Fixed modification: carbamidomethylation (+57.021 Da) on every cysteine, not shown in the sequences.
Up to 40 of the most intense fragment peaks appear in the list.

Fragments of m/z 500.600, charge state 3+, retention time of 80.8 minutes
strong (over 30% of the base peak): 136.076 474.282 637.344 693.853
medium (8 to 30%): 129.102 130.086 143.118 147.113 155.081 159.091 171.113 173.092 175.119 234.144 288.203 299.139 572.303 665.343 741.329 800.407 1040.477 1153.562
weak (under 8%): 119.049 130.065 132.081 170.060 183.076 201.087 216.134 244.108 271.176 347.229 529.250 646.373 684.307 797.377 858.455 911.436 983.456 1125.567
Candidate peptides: {"LGWERPDLGELSK": "98%"}
PTMs: none
Molecular formula: C67H106N18O21
Cleavages seen: 8 of 12
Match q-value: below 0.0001
Observed mass: 1498.778 Da
Residues the ladder does not order: E4-R5, P6-D7, L8-E10
Peak annotations:
- 129.102: y1-H2O
- 130.086: y1-NH3
- 143.118: a2
- 147.113: y1
- 159.091: immonium W
- 171.113: b2
- 216.134: y2-H2O
- 234.144: y2
- 347.229: y3
- 529.250: int GWER
- 572.303: y10++
- 646.373: y6
- 665.343: y11++
- 693.853: y12++
- 858.455: y8
- 1125.567: a10
- 1153.562: b10

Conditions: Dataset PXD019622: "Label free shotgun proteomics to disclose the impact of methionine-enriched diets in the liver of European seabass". This sample is of Dicentrarchus labrax origin. Experimental condition: material: liver; time: 85 days of feeding. Digestion was done with trypsin. Run on Q Exactive.